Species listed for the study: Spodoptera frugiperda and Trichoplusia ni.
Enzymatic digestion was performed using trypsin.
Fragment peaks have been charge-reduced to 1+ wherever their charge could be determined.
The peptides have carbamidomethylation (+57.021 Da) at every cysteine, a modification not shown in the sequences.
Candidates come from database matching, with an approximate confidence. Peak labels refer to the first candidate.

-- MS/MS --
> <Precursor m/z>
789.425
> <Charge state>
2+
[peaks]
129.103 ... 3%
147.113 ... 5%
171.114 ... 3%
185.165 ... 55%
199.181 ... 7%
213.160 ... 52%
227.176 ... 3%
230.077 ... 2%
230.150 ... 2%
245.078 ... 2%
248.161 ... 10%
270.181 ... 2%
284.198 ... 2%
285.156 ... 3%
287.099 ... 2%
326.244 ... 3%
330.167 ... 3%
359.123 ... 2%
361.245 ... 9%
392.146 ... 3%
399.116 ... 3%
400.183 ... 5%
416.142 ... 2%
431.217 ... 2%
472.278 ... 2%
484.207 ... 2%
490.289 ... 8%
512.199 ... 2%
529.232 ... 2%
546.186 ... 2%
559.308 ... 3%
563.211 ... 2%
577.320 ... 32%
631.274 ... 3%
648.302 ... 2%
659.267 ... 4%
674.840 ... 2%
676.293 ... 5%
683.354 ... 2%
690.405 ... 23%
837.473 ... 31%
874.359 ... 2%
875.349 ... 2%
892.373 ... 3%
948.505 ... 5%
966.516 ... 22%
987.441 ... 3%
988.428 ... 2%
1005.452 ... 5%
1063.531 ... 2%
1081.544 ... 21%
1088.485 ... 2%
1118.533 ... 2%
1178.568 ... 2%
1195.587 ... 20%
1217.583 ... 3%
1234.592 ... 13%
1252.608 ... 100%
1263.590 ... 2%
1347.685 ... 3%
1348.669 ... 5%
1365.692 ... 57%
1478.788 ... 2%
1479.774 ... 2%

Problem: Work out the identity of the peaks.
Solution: y1 +K 147.113, y2 +T 248.161, y3 +L 361.245, y4 +E 490.289, y5 +S 577.320, y6 +L 690.405, y7 +F 837.473, y8 +E 966.516, y9 +D 1081.544, y10 +N 1195.587, y11 +G 1252.608, y12 +L 1365.692, y12++ 683.354, y13 +L 1478.788, b2 +VL 213.160, b3 +L 326.244, y1-H2O 129.103, y2-H2O 230.150, y4-H2O 472.278, y5-H2O 559.308, y8-H2O 948.505, y9-H2O 1063.531, y10-NH3 1178.568, y11-H2O 1234.592, y12-H2O 1347.685, y12-NH3 1348.669, y12-NH3++ 674.840, a2 185.165, LG internal 171.114, LL-CO internal 199.181, LL internal 227.176, ND internal 230.077, DE internal 245.078, LLG internal 284.198, LGN internal 285.156, GND internal 287.099, LSE internal 330.167, NDE internal 359.123, DEF internal 392.146, LGND internal 400.183, GNDE internal 416.142, SELT internal 431.217

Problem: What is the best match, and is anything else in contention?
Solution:
1) VLLGNDEFLSELTK: 99%

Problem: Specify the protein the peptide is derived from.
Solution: Signal recognition particle 14 kDa protein (LOC113498935, A0A7E5W3C2, Trichoplusia ni), residues 2 to 15.